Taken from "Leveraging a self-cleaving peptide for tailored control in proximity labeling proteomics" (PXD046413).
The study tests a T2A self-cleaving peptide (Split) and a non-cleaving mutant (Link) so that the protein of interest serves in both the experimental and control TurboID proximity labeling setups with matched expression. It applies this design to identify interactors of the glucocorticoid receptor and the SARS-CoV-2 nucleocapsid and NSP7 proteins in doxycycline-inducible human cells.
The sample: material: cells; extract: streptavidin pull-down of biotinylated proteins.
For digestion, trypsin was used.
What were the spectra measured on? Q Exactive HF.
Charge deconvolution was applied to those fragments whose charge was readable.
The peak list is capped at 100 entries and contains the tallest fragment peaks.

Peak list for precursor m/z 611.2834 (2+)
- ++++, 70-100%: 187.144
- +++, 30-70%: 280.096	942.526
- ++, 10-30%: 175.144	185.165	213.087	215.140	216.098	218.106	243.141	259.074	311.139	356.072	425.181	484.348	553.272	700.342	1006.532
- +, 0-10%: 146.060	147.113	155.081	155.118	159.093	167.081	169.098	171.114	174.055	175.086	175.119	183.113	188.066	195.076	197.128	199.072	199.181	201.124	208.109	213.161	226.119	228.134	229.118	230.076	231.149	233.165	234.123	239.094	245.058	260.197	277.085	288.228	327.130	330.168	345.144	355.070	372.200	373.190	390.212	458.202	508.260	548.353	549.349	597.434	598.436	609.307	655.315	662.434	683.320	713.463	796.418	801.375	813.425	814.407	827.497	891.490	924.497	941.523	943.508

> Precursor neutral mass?
It is 1220.552 Da, since (m/z − 1.00728) × 2 gives that value.

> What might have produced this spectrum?
KNFYFLEM[+15.9949]N (prob. 0.99)

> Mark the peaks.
[(216.098, "y2-CH4SO"), (226.119, "b2-NH3"), (243.141, "b2"), (280.096, "y2"), (372.200, "b3-H2O"), (373.190, "b3-NH3"), (390.212, "b3"), (553.272, "b4"), (683.320, "b5-NH3"), (700.342, "b5"), (813.425, "b6")]

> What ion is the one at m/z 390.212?
The ion observed at m/z 390.212 is b3. It represents the first 3 residues (KNF), charge 1+.

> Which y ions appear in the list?
y2.

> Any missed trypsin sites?
1; cleavage was missed after K1.